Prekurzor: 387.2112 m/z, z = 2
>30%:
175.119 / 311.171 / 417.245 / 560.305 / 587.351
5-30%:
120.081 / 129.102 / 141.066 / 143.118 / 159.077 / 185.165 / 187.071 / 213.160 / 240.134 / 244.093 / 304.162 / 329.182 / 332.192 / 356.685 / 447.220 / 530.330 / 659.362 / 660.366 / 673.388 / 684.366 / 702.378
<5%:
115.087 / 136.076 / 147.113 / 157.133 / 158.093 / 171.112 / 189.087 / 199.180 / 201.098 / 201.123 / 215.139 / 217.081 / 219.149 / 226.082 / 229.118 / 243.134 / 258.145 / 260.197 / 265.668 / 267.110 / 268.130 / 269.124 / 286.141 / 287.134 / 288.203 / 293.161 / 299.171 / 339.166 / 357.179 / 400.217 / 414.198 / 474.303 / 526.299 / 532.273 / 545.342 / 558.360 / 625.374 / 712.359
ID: ADGLIER (confidence 0.99)
Modifications: none
Monoisotopic mass: 772.4079 Da
Precursor mass error: -0.1 ppm
Bonds covered: 6 of 6
Neutral mass: 772.408 Da
Annotated peaks: 143.12 -> internal GL-CO; 158.09 -> y1-NH3; 159.08 -> a2; 171.11 -> internal GL; 175.12 -> y1; 187.07 -> b2; 215.14 -> internal IE-CO; 226.08 -> b3-H2O; 243.13 -> internal IE; 244.09 -> b3; 265.67 -> y4++; 286.14 -> internal DGL; 287.13 -> y2-NH3; 304.16 -> y2; 329.18 -> a4; 339.17 -> b4-H2O; 357.18 -> b4; 400.22 -> y3-NH3; 417.25 -> y3; 530.33 -> y4; 587.35 -> y5; 684.37 -> y6-H2O; 702.38 -> y6
Looks chimeric with: VLLDGQK/2 at m/z 386.73, with 147.11 -> y1; 213.16 -> b2; 332.19 -> y3; 447.22 -> y4; 560.31 -> y5; 673.39 -> y6

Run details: Sample details: run type: standard. Acquired with HCD fragmentation. The sample consists of synthetic peptides.